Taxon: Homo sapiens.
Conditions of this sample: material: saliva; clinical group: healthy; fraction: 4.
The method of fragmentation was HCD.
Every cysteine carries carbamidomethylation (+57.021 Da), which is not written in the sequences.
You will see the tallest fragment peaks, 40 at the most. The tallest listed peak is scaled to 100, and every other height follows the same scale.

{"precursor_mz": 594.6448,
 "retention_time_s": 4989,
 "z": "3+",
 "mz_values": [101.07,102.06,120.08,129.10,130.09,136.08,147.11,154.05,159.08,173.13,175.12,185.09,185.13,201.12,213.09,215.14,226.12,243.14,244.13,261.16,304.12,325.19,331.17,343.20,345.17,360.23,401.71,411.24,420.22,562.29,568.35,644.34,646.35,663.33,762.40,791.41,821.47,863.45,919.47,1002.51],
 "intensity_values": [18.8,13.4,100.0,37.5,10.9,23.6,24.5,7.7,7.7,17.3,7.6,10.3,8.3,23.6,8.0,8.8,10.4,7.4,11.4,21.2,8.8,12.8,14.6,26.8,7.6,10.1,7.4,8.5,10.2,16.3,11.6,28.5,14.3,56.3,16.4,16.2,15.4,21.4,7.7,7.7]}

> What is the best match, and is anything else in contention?
KDVPFGFQTVTSDVNK
ID confidence: confident

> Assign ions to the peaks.
101.07: imm. Q, 120.08: imm. F, 129.10: y1-18, 130.09: y1-17, 147.11: y1, 173.13: int(TV-28), 201.12: int(TV), 226.12: b2-18, 244.13: b2, 261.16: y2, 304.12: int(TSD), 325.19: b3-18, 343.20: b3, 360.23: y3, 562.29: y5, 644.34: b6, 663.33: y6, 762.40: y7, 791.41: b7, 863.45: y8, 919.47: b8, 1002.51: b9-18

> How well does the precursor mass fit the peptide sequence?
The calculated m/z is 594.6405, so the error is +7.3 ppm.

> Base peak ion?
Assignment for m/z 120.08: imm. F, i.e. the immonium ion of phenylalanine.

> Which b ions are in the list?
b2, b3, b6, b7 and b8.